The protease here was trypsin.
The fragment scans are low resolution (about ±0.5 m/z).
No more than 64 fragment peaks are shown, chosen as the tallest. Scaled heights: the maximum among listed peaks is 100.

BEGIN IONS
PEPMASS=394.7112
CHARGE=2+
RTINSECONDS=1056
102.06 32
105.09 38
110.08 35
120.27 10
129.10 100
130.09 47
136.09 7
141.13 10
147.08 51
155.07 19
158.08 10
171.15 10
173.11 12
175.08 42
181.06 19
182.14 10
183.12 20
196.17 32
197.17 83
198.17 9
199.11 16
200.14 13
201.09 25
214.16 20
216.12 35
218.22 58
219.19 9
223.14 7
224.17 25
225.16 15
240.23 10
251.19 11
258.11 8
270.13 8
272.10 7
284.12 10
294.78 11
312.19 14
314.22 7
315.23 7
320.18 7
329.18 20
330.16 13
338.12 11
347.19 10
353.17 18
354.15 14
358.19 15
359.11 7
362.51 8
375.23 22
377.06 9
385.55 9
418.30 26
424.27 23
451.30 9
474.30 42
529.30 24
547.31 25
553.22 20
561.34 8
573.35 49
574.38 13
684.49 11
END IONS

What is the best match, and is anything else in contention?
QLEAEAK - 0.99

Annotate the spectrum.
  129.10 y1-H2O
  147.08 y1
  214.16 a2
  218.22 y2
  224.17 b2-H2O
  329.18 y3-H2O
  347.19 y3
  353.17 b3-H2O
  418.30 y4
  424.27 b4-H2O
  547.31 y5
  553.22 b5-H2O

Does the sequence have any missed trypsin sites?
No, none.